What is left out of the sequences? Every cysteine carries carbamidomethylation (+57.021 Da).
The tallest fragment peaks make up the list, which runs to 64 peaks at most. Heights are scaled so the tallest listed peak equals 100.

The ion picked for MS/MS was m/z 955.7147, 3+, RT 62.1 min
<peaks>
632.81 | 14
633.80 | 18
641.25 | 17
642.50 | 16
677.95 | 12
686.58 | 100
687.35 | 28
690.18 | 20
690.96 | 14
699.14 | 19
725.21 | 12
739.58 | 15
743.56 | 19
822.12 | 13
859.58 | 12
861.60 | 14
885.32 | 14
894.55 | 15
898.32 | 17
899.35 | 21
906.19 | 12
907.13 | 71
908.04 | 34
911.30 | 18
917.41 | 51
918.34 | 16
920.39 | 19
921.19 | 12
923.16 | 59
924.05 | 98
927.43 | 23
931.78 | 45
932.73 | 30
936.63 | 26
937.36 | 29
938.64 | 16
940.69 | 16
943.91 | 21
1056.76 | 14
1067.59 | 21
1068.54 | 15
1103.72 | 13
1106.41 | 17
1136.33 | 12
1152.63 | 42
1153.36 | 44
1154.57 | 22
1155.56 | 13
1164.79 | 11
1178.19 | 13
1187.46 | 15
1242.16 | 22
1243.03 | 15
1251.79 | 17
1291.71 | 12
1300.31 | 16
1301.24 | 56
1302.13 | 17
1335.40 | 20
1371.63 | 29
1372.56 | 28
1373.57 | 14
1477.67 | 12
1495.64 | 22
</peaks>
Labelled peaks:
- y5, 641.25
- y11, 1187.46
- y13 +PS, 1371.63
- y13(2+), 686.58
- y16(2+) +GTL, 822.12
- y22(2+), 1164.79
- b7, 920.39
- b9 +SE, 1136.33
- b23-18(2+), 1242.16
- b24-98(2+), 1251.79
- b24-18(2+), 1291.71
- parent-98(3+), 923.16
- b7 iso1, 921.19
- y13 iso1, 1372.56
Shortlist: {"S(ph)RTLS(ph)QSSESGTLPSGPPGHTM(ox)EVSC": "outside chance", "SRTLS(ph)QS(ph)SESGTLPSGPPGHTM(ox)EVSC": "outside chance", "S(ph)RTLSQS(ph)SESGTLPSGPPGHTM(ox)EVSC": "outside chance", "S(ph)RTLSQSSES(ph)GTLPSGPPGHTM(ox)EVSC": "outside chance"}
These differ only in where the modification sits.
Measured neutral mass: 2864.122 Da

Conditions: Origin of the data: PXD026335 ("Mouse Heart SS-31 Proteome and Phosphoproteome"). The sample originates from Mus musculus. The sample: material: heart; extract: phosphopeptide enrichment (Fe-IMAC); method: LTQ Orbitrap Velos, CID ion trap MS/MS. Enzymatic digestion was performed using trypsin. Precursors were fragmented using CID. Fragments were measured at unit resolution, so match them within 0.5 m/z.